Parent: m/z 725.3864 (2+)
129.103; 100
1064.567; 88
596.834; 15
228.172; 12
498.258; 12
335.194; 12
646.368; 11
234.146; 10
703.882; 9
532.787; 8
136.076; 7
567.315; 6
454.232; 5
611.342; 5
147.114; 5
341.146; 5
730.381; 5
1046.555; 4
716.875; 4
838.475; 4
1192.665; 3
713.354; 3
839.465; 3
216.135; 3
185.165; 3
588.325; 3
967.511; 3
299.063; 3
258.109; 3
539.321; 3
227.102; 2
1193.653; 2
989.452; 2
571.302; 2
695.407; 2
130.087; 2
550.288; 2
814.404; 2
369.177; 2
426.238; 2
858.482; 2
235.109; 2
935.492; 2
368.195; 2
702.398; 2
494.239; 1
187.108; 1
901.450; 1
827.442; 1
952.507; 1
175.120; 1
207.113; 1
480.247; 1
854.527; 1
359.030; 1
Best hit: (carb)-DVKPENLLYTSK, probability 0.99
Modifications: carbamylation on the N-terminus; Calculated monoisotopic mass: 1448.7511 Da; Mass error: +4.9 ppm; Bond coverage: 10 of 11; Observed mass: 1448.758 Da; Order not shown by the fragments: N6-L7
Annotated peaks: y(1)-H2O 129.103, y(1)-NH3 130.087, imm(Y) 136.076, y(1) 147.114, y(2)-H2O 216.135, internal PE 227.102, internal VK 228.172, y(2) 234.146, b(2) 258.109, y(3) 335.194, internal PEN 341.146, b(3)-H2O 368.195, b(3)-NH3 369.177, internal PENL 454.232, y(4)-H2O 480.247, y(4) 498.258, y(9)^2+ 532.787, internal PENLL 567.315, y(10)-NH3^2+ 588.325, y(10)^2+ 596.834, y(5) 611.342, y(11)^2+ 646.368, prec-NH3^2+ 716.875, internal PENLLY 730.381, y(7) 838.475, b(8)-NH3 935.492, b(8) 952.507, y(8) 967.511, y(9)-H2O 1046.555, y(9) 1064.567, y(10) 1192.665

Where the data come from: Derived from Homo sapiens. Proteins were proteolysed with trypsin. Fragmentation by HCD.